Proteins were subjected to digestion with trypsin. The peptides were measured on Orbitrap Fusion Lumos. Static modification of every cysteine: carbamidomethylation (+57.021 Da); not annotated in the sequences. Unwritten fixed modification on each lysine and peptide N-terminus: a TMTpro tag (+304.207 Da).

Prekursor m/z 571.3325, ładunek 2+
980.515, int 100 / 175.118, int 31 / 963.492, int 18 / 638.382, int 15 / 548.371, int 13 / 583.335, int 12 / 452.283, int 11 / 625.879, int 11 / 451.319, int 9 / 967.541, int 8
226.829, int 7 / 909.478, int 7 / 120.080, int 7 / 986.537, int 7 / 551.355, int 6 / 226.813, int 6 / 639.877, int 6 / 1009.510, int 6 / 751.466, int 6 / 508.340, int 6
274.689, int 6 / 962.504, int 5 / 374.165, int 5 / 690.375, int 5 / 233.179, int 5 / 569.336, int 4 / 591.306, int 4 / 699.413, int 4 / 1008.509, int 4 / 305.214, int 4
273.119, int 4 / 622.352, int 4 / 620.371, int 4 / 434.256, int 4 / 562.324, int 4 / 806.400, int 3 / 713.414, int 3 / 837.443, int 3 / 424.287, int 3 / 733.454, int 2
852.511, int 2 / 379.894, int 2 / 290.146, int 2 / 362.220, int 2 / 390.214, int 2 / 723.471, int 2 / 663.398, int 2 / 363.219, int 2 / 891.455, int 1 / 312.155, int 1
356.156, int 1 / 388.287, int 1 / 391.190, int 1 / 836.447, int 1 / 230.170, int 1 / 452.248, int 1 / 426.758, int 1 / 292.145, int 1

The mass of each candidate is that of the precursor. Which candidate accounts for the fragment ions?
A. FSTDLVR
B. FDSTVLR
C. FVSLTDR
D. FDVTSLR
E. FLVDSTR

The peptide is FVSLTDR (C).

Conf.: 99%
Peak identities: {"imm(F)": 120.080, "y1": 175.118, "y2-NH3": 273.119, "y2": 290.146, "intact tag": 305.214, "y3-NH3": 374.165, "y3": 391.190, "a1": 424.287, "b1": 452.283, "b2": 551.355, "p-H2O++": 562.324, "y5": 591.306, "b3-H2O": 620.371, "b3": 638.382, "y6": 690.375, "a4": 723.471, "b4-H2O": 733.454, "b4": 751.466, "b5": 852.511, "b6": 967.541}